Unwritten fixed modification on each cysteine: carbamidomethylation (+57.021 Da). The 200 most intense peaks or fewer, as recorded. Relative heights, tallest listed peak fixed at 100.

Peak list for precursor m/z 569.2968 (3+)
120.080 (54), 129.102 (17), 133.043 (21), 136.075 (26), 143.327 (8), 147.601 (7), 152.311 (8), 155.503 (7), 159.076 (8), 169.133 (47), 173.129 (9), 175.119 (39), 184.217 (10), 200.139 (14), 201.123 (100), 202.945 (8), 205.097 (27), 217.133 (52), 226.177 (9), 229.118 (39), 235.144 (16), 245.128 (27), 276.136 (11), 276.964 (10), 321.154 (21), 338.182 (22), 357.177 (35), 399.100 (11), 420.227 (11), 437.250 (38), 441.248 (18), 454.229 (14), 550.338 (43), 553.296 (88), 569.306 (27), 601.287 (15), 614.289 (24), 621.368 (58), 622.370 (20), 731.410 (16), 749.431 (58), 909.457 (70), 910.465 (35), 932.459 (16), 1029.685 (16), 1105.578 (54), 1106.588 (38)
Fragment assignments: F immonium = 120.080 | C(cam) immonium = 133.043 | Y immonium = 136.075 | y1+ = 175.119 | a2+ = 201.123 | int PF-CO = 217.133 | b2+ = 229.118 | int PF = 245.128 | y2-NH3+ = 321.154 | y2+ = 338.182 | b3+ = 357.177 | y3-NH3+ = 420.227 | y3+ = 437.250 | int PFPV = 441.248 | b4+ = 454.229 | y4+ = 550.338 | y9++ = 553.296 | y5+ = 621.368 | y5+ M+1 = 622.370 | y6+ = 749.431 | y7+ = 909.457 | y7+ M+1 = 910.465 | y9+ = 1105.578 | y9+ M+1 = 1106.588
Possible peptides:
* DLQPFPVCQALVYR [uncertain]
* DLQPFPVCQAIVYR [uncertain]
I/L variants: identical fragment masses.

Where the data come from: Biological source: Mus musculus. The sample: strain: B16F10; material: cells; genotype: stable expression of TurboID-MFN2; extract: streptavidin pull-down of biotinylated proteins. Proteolysis was carried out with trypsin. Instrument: Q Exactive (fragmentation by HCD).